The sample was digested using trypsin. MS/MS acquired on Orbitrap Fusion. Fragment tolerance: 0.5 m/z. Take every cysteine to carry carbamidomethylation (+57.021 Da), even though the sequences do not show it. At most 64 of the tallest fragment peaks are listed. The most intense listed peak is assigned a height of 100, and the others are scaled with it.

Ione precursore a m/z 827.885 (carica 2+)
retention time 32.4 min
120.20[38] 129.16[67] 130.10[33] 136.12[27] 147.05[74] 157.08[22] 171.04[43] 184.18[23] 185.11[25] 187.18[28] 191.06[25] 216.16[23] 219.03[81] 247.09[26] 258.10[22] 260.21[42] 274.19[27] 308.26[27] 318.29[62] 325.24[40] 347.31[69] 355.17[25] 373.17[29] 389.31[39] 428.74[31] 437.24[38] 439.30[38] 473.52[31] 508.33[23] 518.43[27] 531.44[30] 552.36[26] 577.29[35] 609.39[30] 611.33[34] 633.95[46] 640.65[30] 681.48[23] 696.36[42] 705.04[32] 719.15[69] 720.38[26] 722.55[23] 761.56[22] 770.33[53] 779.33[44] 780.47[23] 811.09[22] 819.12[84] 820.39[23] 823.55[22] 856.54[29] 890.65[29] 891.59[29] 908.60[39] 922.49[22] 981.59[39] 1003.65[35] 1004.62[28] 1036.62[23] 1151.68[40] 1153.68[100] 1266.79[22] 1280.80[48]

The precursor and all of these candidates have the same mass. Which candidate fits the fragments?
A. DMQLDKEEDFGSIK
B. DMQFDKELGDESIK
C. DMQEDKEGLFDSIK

Answer: C
Matched b and y ions: 9 for A, 10 for B and 15 for C.

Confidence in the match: near certain, 99%
Marked peaks:
* 147.05 = y1
* 260.21 = y2
* 347.31 = y3
* 609.39 = y5
* 722.55 = y6
* 779.33 = y7
* 908.60 = y8
* 1036.62 = y9
* 1151.68 = y10
* 1280.80 = y11
* 705.04 = y12²⁺
* 770.33 = y13²⁺
* 247.09 = b2
* 129.16 = y1-H2O
* 891.59 = y8-NH3
* 219.03 = a2
* 761.56 = y7-H2O or y13-H2O²⁺
* 819.12 = prec-H2O²⁺
* 120.20 = imm(F)
* 780.47 = y7 M+1